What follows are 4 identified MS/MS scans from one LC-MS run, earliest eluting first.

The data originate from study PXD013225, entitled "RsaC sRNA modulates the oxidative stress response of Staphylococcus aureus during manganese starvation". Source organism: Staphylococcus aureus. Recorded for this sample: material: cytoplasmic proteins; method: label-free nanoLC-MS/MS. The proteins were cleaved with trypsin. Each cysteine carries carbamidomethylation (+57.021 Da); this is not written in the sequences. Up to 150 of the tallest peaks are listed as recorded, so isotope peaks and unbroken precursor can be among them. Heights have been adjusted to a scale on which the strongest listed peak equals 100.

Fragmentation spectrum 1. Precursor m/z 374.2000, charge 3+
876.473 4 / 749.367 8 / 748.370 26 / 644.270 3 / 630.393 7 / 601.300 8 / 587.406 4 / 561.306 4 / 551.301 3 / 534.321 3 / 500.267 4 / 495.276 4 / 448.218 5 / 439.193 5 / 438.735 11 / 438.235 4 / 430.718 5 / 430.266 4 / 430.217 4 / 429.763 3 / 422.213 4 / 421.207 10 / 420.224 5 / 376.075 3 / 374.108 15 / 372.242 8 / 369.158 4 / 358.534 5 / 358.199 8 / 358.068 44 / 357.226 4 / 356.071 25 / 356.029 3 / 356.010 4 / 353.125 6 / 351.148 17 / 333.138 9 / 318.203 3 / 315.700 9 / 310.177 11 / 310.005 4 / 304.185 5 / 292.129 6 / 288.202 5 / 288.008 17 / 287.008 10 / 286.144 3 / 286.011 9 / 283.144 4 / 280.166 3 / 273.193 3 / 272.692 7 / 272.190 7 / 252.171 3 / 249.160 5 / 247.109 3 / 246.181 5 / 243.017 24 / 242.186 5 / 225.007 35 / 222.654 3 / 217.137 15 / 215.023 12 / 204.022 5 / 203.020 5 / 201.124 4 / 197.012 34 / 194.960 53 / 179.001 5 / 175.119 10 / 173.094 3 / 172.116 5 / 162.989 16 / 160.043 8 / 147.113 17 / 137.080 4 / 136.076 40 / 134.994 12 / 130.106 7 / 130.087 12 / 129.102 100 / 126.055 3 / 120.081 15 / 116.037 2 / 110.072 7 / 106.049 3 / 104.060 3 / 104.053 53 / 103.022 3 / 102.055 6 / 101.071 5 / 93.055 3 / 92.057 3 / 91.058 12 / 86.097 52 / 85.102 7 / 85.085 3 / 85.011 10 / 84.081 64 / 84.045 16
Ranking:
* MIKFYQYK 99%
Fragment assignments: [(129.102, "y(1)-H2O+"), (84.081, "immonium K-NH3"), (104.053, "immonium M"), (86.097, "immonium L/I"), (136.076, "immonium Y"), (748.370, "y(5)+"), (147.113, "y(1)+"), (84.045, "immonium Q-NH3"), (217.137, "a(2)+"), (120.081, "immonium F"), (130.087, "y(1)-NH3+"), (438.735, "y(6)++"), (310.177, "y(2)+"), (421.207, "y(3)-NH3+"), (601.300, "y(4)+"), (749.367, "y(5)+ iso1"), (130.106, "y(1)-H2O+ iso1"), (420.224, "y(3)-H2O+"), (101.071, "immonium Q"), (422.213, "y(3)-NH3+ iso1"), (438.235, "y(3)+"), (495.276, "y(7)++"), (430.217, "y(6)-NH3++"), (137.080, "immonium Y iso1"), (876.473, "y(6)+"), (85.085, "immonium K-NH3 iso1")]

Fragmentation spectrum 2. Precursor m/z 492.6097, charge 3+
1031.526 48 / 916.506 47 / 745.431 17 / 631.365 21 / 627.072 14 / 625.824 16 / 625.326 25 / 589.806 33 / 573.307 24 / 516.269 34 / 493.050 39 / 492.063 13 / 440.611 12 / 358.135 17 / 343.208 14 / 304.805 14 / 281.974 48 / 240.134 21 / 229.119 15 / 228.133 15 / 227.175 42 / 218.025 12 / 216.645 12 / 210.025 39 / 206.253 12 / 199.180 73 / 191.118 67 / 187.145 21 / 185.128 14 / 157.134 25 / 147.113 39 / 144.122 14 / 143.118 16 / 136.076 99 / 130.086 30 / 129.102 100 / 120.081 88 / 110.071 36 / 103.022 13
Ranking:
* ILAFDGNLEKIDK 99%
Fragment assignments: [(129.102, "y(1)-H2O+"), (120.081, "immonium F"), (199.180, "a(2)+"), (1031.526, "y(9)+"), (916.506, "y(8)+"), (227.175, "b(2)+"), (147.113, "y(1)+"), (516.269, "y(9)++"), (589.806, "y(10)++"), (130.086, "y(1)-NH3+"), (157.134, "int(LA-CO)"), (625.326, "y(11)++"), (745.431, "y(6)+"), (625.824, "y(11)++ iso1"), (228.133, "int(NL)"), (229.119, "int(ID)"), (185.128, "int(LA)")]

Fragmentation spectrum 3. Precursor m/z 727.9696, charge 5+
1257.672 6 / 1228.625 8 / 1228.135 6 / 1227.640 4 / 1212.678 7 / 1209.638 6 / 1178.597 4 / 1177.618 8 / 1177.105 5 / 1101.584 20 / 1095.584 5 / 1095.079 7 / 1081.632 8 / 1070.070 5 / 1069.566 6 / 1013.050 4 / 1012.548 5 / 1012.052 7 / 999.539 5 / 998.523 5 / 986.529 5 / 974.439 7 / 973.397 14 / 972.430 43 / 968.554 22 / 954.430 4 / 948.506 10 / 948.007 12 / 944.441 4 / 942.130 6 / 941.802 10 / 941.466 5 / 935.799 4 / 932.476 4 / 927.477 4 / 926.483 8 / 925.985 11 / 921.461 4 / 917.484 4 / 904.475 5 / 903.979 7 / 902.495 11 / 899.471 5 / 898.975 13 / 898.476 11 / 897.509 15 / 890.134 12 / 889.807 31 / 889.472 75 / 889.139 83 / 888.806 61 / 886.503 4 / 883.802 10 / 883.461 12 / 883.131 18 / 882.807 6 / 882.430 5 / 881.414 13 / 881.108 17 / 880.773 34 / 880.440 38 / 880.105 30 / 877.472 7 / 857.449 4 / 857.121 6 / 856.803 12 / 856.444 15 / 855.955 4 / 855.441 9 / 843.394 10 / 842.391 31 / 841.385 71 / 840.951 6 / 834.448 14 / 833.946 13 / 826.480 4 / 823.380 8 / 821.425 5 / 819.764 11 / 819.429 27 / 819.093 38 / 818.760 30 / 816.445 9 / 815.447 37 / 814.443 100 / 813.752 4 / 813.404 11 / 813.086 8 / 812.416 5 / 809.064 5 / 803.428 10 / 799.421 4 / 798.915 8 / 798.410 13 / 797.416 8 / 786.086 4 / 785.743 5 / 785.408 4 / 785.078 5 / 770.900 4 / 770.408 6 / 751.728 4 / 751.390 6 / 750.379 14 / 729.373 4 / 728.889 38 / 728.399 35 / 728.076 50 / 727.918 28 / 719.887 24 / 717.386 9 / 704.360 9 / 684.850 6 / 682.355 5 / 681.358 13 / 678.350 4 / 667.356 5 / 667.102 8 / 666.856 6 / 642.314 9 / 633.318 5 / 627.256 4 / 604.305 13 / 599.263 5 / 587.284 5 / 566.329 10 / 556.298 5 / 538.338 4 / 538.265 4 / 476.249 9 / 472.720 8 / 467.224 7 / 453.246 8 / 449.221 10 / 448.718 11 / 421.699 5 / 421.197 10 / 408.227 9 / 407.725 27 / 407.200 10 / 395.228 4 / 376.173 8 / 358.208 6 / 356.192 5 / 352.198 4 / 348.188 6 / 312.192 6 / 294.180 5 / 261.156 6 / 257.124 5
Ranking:
* TITHIDCMPLTTNDKVDTTRLPNPSPIQQSNK 99%
Fragment assignments: [(814.443, "y(7)+"), (889.139, "y(24)+++ iso1"), (889.472, "y(24)+++ iso2"), (841.385, "b(7)+"), (888.806, "y(24)+++"), (972.430, "b(8)+"), (819.093, "y(22)+++ iso1"), (880.440, "b(23)+++ iso1"), (815.447, "y(7)+ iso1"), (880.773, "b(23)+++ iso2"), (842.391, "b(7)+ iso1"), (889.807, "y(24)+++ iso3"), (880.105, "b(23)+++"), (818.760, "y(22)+++"), (407.725, "y(7)++"), (819.429, "y(22)+++ iso2"), (881.108, "b(23)+++ iso3"), (856.444, "y(23)+++"), (604.305, "y(5)+"), (681.358, "b(6)+"), (898.975, "y(16)++ iso1"), (948.007, "y(17)++"), (819.764, "y(22)+++ iso3"), (898.476, "y(16)++"), (421.197, "b(7)++"), (566.329, "b(5)+"), (843.394, "b(7)+ iso2"), (948.506, "y(17)++ iso1"), (941.802, "b(25)+++ iso1"), (816.445, "y(7)+ iso2"), (408.227, "y(7)++ iso1"), (642.314, "b(11)++"), (717.386, "y(6)+"), (476.249, "y(4)+"), (453.246, "b(4)+"), (823.380, "b(7)-H2O+"), (797.416, "y(7)-NH3+"), (1012.052, "y(18)++"), (467.224, "int(THID)"), (261.156, "y(2)+"), (1228.135, "y(22)++ iso1"), (348.188, "y(3)+"), (942.130, "b(25)+++ iso2"), (1069.566, "y(19)++"), (312.192, "int(PLT)"), (1209.638, "y(11)+"), (840.951, "y(15)++"), (1012.548, "y(18)++ iso1"), (785.743, "y(21)+++ iso2"), (1177.105, "y(21)++"), (998.523, "y(9)+"), (941.466, "b(25)+++"), (421.699, "b(7)++ iso1"), (785.078, "y(21)+++"), (1070.070, "y(19)++ iso1"), (294.180, "int(PLT-H2O)"), (899.471, "y(16)++ iso2"), (587.284, "y(5)-NH3+"), (954.430, "b(8)-H2O+"), (785.408, "y(21)+++ iso1"), (1227.640, "y(22)++"), (1013.050, "y(18)++ iso2"), (944.441, "a(8)+"), (932.476, "y(25)+++"), (352.198, "int(ITH)"), (395.228, "int(PSPI)"), (538.338, "a(5)+")]
Further peaks fit a co-eluting peptide: QAGVGAAVVAELSER/2 at m/z 728.89, with b(3)+ 257.124, b(4)+ 356.192, y(5)+ 633.318, y(6)+ 704.360, y(7)+ 803.428, y(8)+ 902.495, y(11)+ 1101.584

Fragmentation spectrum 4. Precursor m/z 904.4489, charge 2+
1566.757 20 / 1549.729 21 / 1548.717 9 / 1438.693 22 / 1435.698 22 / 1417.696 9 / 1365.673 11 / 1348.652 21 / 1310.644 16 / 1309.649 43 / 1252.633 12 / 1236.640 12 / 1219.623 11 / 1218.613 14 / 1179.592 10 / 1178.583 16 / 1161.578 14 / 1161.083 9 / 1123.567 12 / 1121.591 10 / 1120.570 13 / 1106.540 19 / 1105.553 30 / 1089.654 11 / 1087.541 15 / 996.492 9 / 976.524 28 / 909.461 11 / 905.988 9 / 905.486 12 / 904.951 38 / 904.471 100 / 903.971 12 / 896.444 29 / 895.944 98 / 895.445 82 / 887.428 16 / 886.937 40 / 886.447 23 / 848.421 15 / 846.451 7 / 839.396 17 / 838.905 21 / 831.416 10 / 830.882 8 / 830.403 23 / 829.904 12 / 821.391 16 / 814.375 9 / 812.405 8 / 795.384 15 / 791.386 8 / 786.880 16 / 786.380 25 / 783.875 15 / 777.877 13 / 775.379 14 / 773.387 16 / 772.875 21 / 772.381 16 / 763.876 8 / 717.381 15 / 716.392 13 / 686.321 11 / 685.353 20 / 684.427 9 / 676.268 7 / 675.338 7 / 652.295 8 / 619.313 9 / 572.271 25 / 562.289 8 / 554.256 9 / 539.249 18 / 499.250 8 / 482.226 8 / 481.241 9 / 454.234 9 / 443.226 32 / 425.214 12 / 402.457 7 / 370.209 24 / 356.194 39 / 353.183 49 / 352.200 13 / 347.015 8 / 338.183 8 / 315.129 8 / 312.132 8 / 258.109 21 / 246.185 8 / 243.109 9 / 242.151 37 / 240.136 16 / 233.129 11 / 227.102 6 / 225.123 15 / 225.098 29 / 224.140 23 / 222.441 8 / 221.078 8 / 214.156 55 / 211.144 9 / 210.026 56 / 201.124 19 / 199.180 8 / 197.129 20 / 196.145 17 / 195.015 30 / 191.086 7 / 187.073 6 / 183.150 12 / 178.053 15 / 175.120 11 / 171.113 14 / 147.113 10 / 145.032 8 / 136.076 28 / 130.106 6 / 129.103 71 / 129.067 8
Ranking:
* QLQEGFEKYIESHSI 99%
Fragment assignments: [(895.944, "parent-H2O++ iso1"), (895.445, "parent-H2O++"), (214.156, "a(2)+"), (353.183, "b(3)-NH3+"), (1309.649, "y(11)+"), (356.194, "y(3)+"), (242.151, "b(2)+"), (443.226, "y(4)+"), (1105.553, "y(9)+"), (225.098, "int(SH)"), (896.444, "parent-H2O++ iso2"), (976.524, "y(8)+"), (136.076, "immonium Y"), (786.380, "b(13)-H2O++"), (572.271, "y(5)+"), (370.209, "b(3)+"), (224.140, "b(2)-H2O+"), (830.403, "y(7)-H2O+"), (1438.693, "y(12)+"), (1435.698, "b(12)-NH3+"), (258.109, "int(QE)"), (1348.652, "b(11)-NH3+"), (838.905, "b(14)++"), (1549.729, "y(13)-NH3+"), (685.353, "y(6)+"), (1566.757, "y(13)+"), (201.124, "y(2)-H2O+"), (1106.540, "b(9)-NH3+"), (539.249, "b(5)-NH3+"), (1310.644, "y(11)+ iso1"), (786.880, "b(13)-H2O++ iso1"), (848.421, "y(7)+"), (783.875, "y(13)++"), (1087.541, "y(9)-H2O+"), (225.123, "b(2)-NH3+"), (795.384, "b(13)++"), (775.379, "y(13)-NH3++"), (1218.613, "b(10)-H2O+"), (352.200, "b(3)-H2O+"), (425.214, "y(4)-H2O+"), (829.904, "b(14)-H2O++"), (1123.567, "b(9)+"), (1236.640, "b(10)+"), (1252.633, "y(10)+"), (686.321, "b(6)-NH3+"), (1219.623, "b(10)-H2O+ iso1"), (1365.673, "b(11)+"), (554.256, "y(5)-H2O+"), (814.375, "b(7)-H2O+"), (1548.717, "y(13)-H2O+"), (481.241, "b(4)-H2O+"), (499.250, "b(4)+"), (482.226, "b(4)-NH3+"), (315.129, "int(QEG)"), (312.132, "int(SHS)"), (338.183, "y(3)-H2O+"), (187.073, "int(EG)")]